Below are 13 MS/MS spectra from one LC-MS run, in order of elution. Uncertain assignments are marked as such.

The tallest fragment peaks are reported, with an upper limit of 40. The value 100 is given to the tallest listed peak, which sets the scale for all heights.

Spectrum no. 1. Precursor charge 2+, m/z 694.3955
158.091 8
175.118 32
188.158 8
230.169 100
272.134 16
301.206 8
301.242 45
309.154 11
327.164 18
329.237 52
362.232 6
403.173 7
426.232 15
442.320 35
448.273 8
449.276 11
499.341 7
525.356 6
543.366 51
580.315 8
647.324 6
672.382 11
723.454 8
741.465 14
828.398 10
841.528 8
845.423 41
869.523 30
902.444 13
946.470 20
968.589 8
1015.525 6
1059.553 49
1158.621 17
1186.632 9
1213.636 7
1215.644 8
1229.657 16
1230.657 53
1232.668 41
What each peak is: 175.118 y1 +R, 647.324 y5, 845.423 y7 +PT, 946.470 y8 +T, 1059.553 y9 +L, 329.237 b1 +[+229.1629]-V, 442.320 b2 +L, 543.366 b3 +T, 741.465 b5 +PT, 869.523 b6 +Q, 968.589 b7 +V, 158.091 y1-NH3, 272.134 y2-NH3, 403.173 y3-NH3, 828.398 y7-NH3, 525.356 b3-H2O, 723.454 b5-H2O, 301.242 a1, 841.528 a6, 309.154 internal PTQ-H2O, 327.164 internal PTQ, 426.232 internal PTQV, 230.169 tag ion
Proposed peptides:
#1 [+229.1629]-VLTPTQVMNR: 0.99
Modifications: a TMT 6/10/11-plex tag on the N-terminus | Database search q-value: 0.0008

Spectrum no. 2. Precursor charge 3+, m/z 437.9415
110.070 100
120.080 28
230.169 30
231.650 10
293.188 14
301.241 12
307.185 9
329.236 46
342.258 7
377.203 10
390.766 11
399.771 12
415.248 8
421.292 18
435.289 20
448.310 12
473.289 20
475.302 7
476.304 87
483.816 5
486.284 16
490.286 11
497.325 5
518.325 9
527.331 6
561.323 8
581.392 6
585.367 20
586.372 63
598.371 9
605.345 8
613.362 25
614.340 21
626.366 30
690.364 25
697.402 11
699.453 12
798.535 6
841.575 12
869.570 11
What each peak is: 473.289 y2 +D[-18.0106]K[+229.1629], 586.372 y3 +L, 699.453 y4 +I, 329.236 b1 +[+229.1629]-V, 476.304 b2 +F, 613.362 b3 +H, 307.185 b3++, 301.241 a1, 448.310 a2, 585.367 a3, 110.070 Imm-H, 120.080 Imm-F, 230.169 tag ion
Proposed peptides:
#1 [+229.1629]-VFHILD[-18.0106]K[+229.1629]: 0.90
Modifications: a TMT 6/10/11-plex tag on the N-terminus, dehydration on D6 and a TMT 6/10/11-plex tag on K7 | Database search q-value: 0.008

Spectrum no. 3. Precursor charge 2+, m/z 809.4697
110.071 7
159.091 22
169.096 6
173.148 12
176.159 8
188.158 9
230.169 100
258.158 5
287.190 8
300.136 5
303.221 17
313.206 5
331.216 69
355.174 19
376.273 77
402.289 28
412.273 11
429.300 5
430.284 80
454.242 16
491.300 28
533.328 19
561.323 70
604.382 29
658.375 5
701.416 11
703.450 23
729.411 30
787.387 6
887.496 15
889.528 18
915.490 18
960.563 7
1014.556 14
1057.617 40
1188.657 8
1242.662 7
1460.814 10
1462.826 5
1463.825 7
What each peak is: 376.273 y1 +K[+229.1629], 491.300 y2 +D, 604.382 y3 +I, 703.450 y4 +V, 889.528 y5 +W, 960.563 y6 +A, 1057.617 y7 +P, 1188.657 y8 +M, 331.216 b1 +[+229.1629]-T, 430.284 b2 +V, 561.323 b3 +M, 658.375 b4 +P, 729.411 b5 +A, 915.490 b6 +W, 1014.556 b7 +V, 1242.662 b9 +ID, 412.273 b2-H2O, 303.221 a1, 402.289 a2, 533.328 a3, 701.416 a5, 887.496 a6, 169.096 internal PA, 300.136 internal MPA, 355.174 internal PAW, 454.242 internal PAWV, 159.091 Imm-W, 230.169 tag ion
Proposed peptides:
#1 [+229.1629]-TVMPAWVIDK[+229.1629]: 0.99
Modifications: a TMT 6/10/11-plex tag on the N-terminus and a TMT 6/10/11-plex tag on K10 | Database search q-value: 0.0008 | Peptide ends: one end was not made by the enzyme

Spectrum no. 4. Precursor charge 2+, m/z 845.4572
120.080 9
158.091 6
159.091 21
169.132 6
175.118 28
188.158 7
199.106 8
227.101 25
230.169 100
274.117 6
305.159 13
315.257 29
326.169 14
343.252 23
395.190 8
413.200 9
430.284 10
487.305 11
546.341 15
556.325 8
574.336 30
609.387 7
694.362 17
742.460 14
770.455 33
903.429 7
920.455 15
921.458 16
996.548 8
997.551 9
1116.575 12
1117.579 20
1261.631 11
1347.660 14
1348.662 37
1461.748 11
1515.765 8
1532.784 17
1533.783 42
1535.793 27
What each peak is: 175.118 y1 +R, 694.362 y5, 920.455 y7 +PE, 1116.575 y9 +PV, 1347.660 y12 +SGS, 343.252 b1 +[+229.1629]-I, 430.284 b2 +S, 487.305 b3 +G, 574.336 b4 +S, 770.455 b6 +PV, 996.548 b8 +PE, 158.091 y1-NH3, 305.159 y2-NH3, 903.429 y7-NH3, 556.325 b4-H2O, 315.257 a1, 546.341 a4, 742.460 a6, 199.106 internal PE-CO, 227.101 internal PE, 274.117 internal SW, 326.169 internal VPE, 413.200 internal PEVS, 120.080 Imm-F, 159.091 Imm-W, 230.169 tag ion, 921.458 y7 isotope, 997.551 b8 isotope
Proposed peptides:
#1 [+229.1629]-ISGSPVPEVSWFR: 0.99
Modifications: a TMT 6/10/11-plex tag on the N-terminus | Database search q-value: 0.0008 | Peptide ends: one end was not made by the enzyme

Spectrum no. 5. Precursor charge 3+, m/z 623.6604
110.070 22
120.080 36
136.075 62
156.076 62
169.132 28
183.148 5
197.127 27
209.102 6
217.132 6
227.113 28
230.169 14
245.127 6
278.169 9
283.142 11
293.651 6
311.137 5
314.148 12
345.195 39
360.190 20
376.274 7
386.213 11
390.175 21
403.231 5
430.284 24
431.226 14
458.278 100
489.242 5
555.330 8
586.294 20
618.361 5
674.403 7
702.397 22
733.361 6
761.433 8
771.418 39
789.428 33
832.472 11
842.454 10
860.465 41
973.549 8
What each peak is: 156.076 y1 +H, 227.113 y2 +A, 390.175 y3 +Y, 489.242 y4 +V, 245.127 y4++, 586.294 y5 +P, 293.651 y5++, 733.361 y6 +F, 345.195 b1 +[+229.1629]-D, 458.278 b2 +I, 555.330 b3 +P, 702.397 b4 +F, 789.428 b5 +S, 860.465 b6 +A, 973.549 b7 +I, 209.102 y2-H2O, 771.418 b5-H2O, 842.454 b6-H2O, 430.284 a2, 674.403 a4, 761.433 a5, 832.472 a6, 169.132 internal PV-CO, 197.127 internal PV, 283.142 internal YF-CO, 311.137 internal YF, 360.190 internal PVY, 431.226 internal PVYA, 110.070 Imm-H, 120.080 Imm-F, 136.075 Imm-Y, 230.169 tag ion
Proposed peptides:
#1 [+229.1629]-DIPFSAIYFPVYAH: 0.99
Modifications: a TMT 6/10/11-plex tag on the N-terminus | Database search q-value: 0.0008 | Peptide ends: one end was not made by the enzyme

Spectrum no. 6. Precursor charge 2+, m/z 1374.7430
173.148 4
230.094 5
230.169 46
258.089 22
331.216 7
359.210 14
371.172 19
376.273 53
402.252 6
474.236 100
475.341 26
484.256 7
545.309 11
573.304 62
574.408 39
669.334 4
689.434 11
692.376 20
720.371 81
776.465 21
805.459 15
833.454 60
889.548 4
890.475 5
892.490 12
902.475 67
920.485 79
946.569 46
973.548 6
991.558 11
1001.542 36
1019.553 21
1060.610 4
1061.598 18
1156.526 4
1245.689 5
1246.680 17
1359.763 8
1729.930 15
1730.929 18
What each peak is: 376.273 y1 +K[+229.1629], 475.341 y2 +V, 574.408 y3 +V, 689.434 y4 +D, 776.465 y5 +S, 889.548 y6 +I, 946.569 y7 +G, 1061.598 y8 +N[+0.9840], 1246.680 y10 +GQ, 1359.763 y11 +L, 1729.930 y14 +PC[+57.0215]I, 359.210 b1 +[+229.1629]-E, 474.236 b2 +D, 573.304 b3 +V, 720.371 b4 +F, 833.454 b5 +L, 920.485 b6 +S, 1019.553 b7 +V, 902.475 b6-H2O, 1001.542 b7-H2O, 331.216 a1, 545.309 a3, 692.376 a4, 805.459 a5, 892.490 a6, 991.558 a7, 230.094 internal PC[+57.0215]-CO, 258.089 internal PC[+57.0215], 371.172 internal PC[+57.0215]I, 484.256 internal PC[+57.0215]IL, 669.334 internal PC[+57.0215]ILGQ, 230.169 tag ion, 1730.929 y14 isotope
Proposed peptides:
#1 [+229.1629]-EDVFLSVPC[+57.0215]ILGQN[+0.9840]GISDVVK[+229.1629]: 0.95
Modifications: a TMT 6/10/11-plex tag on the N-terminus, carbamidomethylation on C9, deamidation on N14 and a TMT 6/10/11-plex tag on K21 | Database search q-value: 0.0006

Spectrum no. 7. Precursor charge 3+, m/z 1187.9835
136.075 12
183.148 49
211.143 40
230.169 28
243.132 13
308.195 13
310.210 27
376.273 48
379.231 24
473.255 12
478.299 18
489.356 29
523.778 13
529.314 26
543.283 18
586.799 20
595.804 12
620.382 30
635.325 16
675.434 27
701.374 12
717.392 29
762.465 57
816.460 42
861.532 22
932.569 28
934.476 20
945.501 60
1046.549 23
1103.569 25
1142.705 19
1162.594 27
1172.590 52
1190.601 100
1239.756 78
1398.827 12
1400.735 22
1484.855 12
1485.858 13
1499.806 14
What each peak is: 376.273 y1 +K[+229.1629], 489.356 y2 +L, 675.434 y3 +W, 762.465 y4 +S, 861.532 y5 +V, 932.569 y6 +A, 1142.705 y8 +PI, 1239.756 y9 +P, 620.382 y9++, 1484.855 y12 +SGT, 529.314 b3 +[+229.1629]-LAD, 717.392 b5 +TS, 816.460 b6 +V, 945.501 b7 +E, 1046.549 b8 +T, 1103.569 b9 +G, 1190.601 b10 +S, 1400.735 b12 +PI, 1499.806 b13 +V, 1172.590 b10-H2O, 183.148 internal PI-CO, 211.143 internal PI, 243.132 internal LE, 308.195 internal PPI, 310.210 internal PIV, 379.231 internal PPIA, 478.299 internal PPIAV, 136.075 Imm-Y, 230.169 tag ion, 1485.858 y12 isotope
Proposed peptides:
#1 [+229.1629]-LADTSVETGSPIVLEATYSGTPPIAVSWLK[+229.1629] at M+1: 0.99
Modifications: a TMT 6/10/11-plex tag on the N-terminus and a TMT 6/10/11-plex tag on K30 | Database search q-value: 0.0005

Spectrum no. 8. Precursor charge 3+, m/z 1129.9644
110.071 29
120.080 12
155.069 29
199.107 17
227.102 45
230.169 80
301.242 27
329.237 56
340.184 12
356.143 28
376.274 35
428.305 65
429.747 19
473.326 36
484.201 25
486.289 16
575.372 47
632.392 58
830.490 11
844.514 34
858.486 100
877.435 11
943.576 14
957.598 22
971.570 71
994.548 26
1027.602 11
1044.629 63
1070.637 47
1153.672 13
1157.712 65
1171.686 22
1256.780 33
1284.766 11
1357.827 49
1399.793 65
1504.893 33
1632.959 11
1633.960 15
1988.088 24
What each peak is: 376.274 y1 +K[+229.1629], 473.326 y2 +P, 844.514 y6, 957.598 y7 +L, 1044.629 y8 +S, 1157.712 y9 +L, 1256.780 y10 +V, 1357.827 y11 +T, 1504.893 y12 +F, 1632.959 y13 +Q, 1988.088 y16 +PEE, 994.548 y16++, 329.237 b1 +[+229.1629]-V, 428.305 b2 +V, 575.372 b3 +F, 632.392 b4 +G, 858.486 b6 +PE, 971.570 b7 +L, 1070.637 b8 +V, 1171.686 b9 +T, 1284.766 b10 +L, 1399.793 b11 +D, 1027.602 y8-NH3, 1153.672 b9-H2O, 301.242 a1, 830.490 a6, 943.576 a7, 199.107 internal PE-CO, 227.102 internal PE, 340.184 internal PEL, 356.143 internal PEE, 484.201 internal PEEQ, 120.080 Imm-F, 230.169 tag ion, 1633.960 y13 isotope
Proposed peptides:
#1 [+229.1629]-VVFGPELVTLDPEEQFTVLSLSAGRPK[+229.1629] at M+1: 0.99
Modifications: a TMT 6/10/11-plex tag on the N-terminus and a TMT 6/10/11-plex tag on K27 | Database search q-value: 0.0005

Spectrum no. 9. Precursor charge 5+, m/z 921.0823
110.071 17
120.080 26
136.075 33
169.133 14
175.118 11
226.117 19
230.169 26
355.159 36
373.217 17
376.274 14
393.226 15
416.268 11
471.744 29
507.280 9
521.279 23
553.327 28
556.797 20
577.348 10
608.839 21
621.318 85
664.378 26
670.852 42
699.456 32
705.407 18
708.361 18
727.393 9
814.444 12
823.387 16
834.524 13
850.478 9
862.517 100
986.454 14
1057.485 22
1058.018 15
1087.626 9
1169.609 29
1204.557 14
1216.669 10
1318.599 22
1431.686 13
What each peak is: 376.274 y1 +K[+229.1629], 577.348 y4 +GSG, 664.378 y5 +S, 850.478 y7 +SV, 416.268 b2 +[+229.1629]-SV, 553.327 b3 +H, 471.744 b6++ +PYE, 521.279 b7++ +V, 556.797 b8++ +A, 621.318 b9++ +E, 670.852 b10++ +V, 727.393 b11++ +I, 110.071 Imm-H, 136.075 Imm-Y, 230.169 tag ion
Proposed peptides:
#1 [+229.1629]-SVHPYEVAEVIALPVEQGNPPYLHWVHQVTESVSGSGK[+229.1629] at M+3: 0.80
#2 [+229.1629]-SVHPYEVAEVIALPVEQGN[+0.9840]PPYLHWVHQVTESVSGSGK[+229.1629] at M+2: 0.05
#3 none of these: 0.15
The 1 Da shift has two readings: isotope or deamidation.

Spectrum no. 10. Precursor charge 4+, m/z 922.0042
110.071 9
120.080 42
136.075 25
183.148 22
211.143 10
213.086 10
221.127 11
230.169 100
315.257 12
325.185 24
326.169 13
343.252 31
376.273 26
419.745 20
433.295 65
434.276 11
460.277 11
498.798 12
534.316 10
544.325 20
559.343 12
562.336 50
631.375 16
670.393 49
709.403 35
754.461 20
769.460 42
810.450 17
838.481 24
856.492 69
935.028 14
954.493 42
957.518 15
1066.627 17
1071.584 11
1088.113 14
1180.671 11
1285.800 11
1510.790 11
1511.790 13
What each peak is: 376.273 y1 +K[+229.1629], 433.295 y2 +G, 562.336 y3 +E, 709.403 y4 +F, 810.450 y5 +T, 957.518 y6 +F, 1510.790 y11, 343.252 b1 +[+229.1629]-L, 670.393 b4 +PTE, 769.460 b5 +V, 856.492 b6 +S, 1066.627 b8 +PI, 1180.671 b9 +N, 544.325 y3-H2O, 838.481 b6-H2O, 315.257 a1, 183.148 internal PI-CO, 211.143 internal PI, 213.086 internal PD, 325.185 internal PIN, 326.169 internal PDL, 631.375 internal C[+57.0215]LK[+229.1629], 120.080 Imm-F, 136.075 Imm-Y, 230.169 tag ion, 1511.790 y11 isotope
Proposed peptides:
#1 [+229.1629]-LPTEVSPINYSLC[+57.0215]LK[+229.1629]PDLLDFTFEGK[+229.1629] at M+1: 0.98
Modifications: a TMT 6/10/11-plex tag on the N-terminus, carbamidomethylation on C13, a TMT 6/10/11-plex tag on K15 and a TMT 6/10/11-plex tag on K26 | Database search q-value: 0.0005

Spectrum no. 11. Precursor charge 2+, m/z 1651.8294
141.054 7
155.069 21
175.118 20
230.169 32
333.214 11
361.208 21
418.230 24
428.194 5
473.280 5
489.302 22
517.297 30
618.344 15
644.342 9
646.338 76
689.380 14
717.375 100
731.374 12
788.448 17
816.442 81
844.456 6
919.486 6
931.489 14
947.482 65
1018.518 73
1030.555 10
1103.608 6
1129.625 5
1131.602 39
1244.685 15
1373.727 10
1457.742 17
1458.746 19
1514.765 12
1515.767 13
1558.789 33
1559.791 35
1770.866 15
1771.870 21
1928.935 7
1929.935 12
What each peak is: 175.118 y1 +R, 473.280 y4 +QAV, 644.342 y6 +GN, 731.374 y7 +S, 844.456 y8 +L, 931.489 y9 +S, 1030.555 y10 +V, 1129.625 y11 +V, 1457.742 y14 +PAC[+57.0215], 1558.789 y15 +T, 1770.866 y17 +PD, 1928.935 y19 +GT, 361.208 b1 +[+229.1629]-M, 418.230 b2 +G, 517.297 b3 +V, 646.338 b4 +E, 717.375 b5 +A, 816.442 b6 +V, 947.482 b7 +M, 1018.518 b8 +A, 1131.602 b9 +L, 1244.685 b10 +L, 1373.727 b11 +E, 333.214 a1, 489.302 a3, 618.344 a4, 689.380 a5, 788.448 a6, 919.486 a7, 1103.608 a9, 428.194 internal PAC[+57.0215]V, 230.169 tag ion, 1458.746 y14 isotope, 1559.791 y15 isotope, 1771.870 y17 isotope, 1929.935 y19 isotope
Proposed peptides:
#1 [+229.1629]-MGVEAVMALLEGTPDTPAC[+57.0215]VVSLSGNQAVR at M+1: 0.99
Modifications: a TMT 6/10/11-plex tag on the N-terminus and carbamidomethylation on C19 | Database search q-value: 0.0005

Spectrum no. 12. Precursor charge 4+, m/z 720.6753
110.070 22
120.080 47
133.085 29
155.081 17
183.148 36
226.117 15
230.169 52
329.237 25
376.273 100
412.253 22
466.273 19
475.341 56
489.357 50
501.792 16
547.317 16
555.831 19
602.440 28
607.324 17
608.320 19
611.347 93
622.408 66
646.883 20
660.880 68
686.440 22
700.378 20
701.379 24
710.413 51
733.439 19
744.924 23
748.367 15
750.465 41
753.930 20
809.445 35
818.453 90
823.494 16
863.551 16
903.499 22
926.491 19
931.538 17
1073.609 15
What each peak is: 376.273 y1 +K[+229.1629], 475.341 y2 +V, 622.408 y3 +F, 750.465 y4 +Q, 863.551 y5 +I, 329.237 b1 +[+229.1629]-V, 686.440 b4 +PFI, 823.494 b5 +H, 412.253 b5++, 547.317 b8++ +VGN, 611.347 b9++ +Q, 660.880 b10++ +V, 710.413 b11++ +V, 753.930 b12++ +S, 818.453 b13++ +E, 903.499 b15++ +LG, 733.439 y4-NH3, 744.924 b12-H2O++, 809.445 b13-H2O++, 155.081 internal GP, 110.070 Imm-H, 120.080 Imm-F, 230.169 tag ion
Proposed peptides:
#1 [+229.1629]-VPFIHVGNQVVSELGPIIQFVK[+229.1629] at M+1: 0.99
Modifications: a TMT 6/10/11-plex tag on the N-terminus and a TMT 6/10/11-plex tag on K22 | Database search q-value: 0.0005

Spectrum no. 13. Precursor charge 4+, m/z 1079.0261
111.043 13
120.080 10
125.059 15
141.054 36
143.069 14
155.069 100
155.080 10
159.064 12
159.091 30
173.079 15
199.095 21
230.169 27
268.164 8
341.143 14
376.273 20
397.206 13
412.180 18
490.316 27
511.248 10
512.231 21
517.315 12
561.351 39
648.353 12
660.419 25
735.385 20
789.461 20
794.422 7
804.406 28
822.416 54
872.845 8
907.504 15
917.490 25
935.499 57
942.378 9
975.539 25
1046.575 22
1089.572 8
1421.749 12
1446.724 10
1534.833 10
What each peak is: 376.273 y1 +K[+229.1629], 490.316 y2 +N, 561.351 y3 +A, 660.419 y4 +V, 789.461 y5 +E, 975.539 y6 +W, 1046.575 y7 +A, 1421.749 y10 +FEV, 1534.833 y11 +L, 517.315 b3 +[+229.1629]-SLS, 648.353 b4 +M, 735.385 b5 +S, 822.416 b6 +S, 935.499 b7 +L, 1089.572 b9 +PG, 1446.724 b12 +LED, 804.406 b6-H2O, 917.490 b7-H2O, 794.422 a6, 907.504 a7, 155.080 internal PG, 268.164 internal LPG, 341.143 internal PEN, 397.206 internal PGLE, 412.180 internal PENA, 511.248 internal PENAV, 512.231 internal PGLED, 120.080 Imm-F, 159.091 Imm-W, 230.169 tag ion
Proposed peptides:
#1 [+229.1629]-SLSMSSLPGLEDWEDEFDPENAVLFEVAWEVANK[+229.1629] at M+1: 0.90
Modifications: a TMT 6/10/11-plex tag on the N-terminus and a TMT 6/10/11-plex tag on K34 | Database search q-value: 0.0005

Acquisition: They suggest casein labelled with tandem mass tags (TMT) and measured in four runs, possibly as a method or standard test. Digestion enzyme: trypsin. Acquired with HCD fragmentation.